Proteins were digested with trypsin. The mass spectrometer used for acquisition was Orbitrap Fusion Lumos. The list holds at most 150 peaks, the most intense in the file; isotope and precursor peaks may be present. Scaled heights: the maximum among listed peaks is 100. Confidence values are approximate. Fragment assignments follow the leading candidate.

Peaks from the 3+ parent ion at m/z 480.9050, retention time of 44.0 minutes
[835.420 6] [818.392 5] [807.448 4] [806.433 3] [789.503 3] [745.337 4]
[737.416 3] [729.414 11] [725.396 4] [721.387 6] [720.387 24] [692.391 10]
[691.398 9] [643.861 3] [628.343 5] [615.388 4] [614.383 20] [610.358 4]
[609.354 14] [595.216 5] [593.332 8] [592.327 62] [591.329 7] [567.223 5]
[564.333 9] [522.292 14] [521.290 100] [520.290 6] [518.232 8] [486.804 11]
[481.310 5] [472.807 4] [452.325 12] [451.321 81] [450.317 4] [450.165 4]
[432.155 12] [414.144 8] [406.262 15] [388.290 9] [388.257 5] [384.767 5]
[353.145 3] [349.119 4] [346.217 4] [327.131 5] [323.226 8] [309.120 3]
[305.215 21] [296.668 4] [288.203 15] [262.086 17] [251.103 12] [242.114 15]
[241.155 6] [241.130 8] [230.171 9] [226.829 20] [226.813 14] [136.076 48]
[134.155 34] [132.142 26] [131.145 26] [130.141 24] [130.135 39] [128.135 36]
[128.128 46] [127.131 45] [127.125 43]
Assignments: y(1)+ at 451.321; y(2)+ at 614.383; y(3)+ at 729.414; b(2)+ at 262.086; b(3)+ at 349.119; b(4)+ at 450.165; b(4)-H2O+ at 432.155; b(5)-H2O+ at 595.216; imm Y at 136.076; tag ion at 305.215; tag reporter at 127.125; tag reporter at 127.131; tag reporter at 128.128; tag reporter at 128.135; tag reporter at 130.135; tag reporter at 130.141; tag reporter at 131.145; tag reporter at 132.142; tag reporter at 134.155; y(1)+ isotope at 452.325; y(2)+ isotope at 615.388
Call: NM[Oxidation]STYVDYK[TMTpro]
Assignment confidence: 99%
Chemical formula: C57[13C]7H98N12[15N]2O21S | Calculated mass: 1439.6927 Da | Intensity explained: 52% | Backbone bonds with an ion: 6 of 8 | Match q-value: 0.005 | Residues the ladder does not order: N1-M2, Y5-V6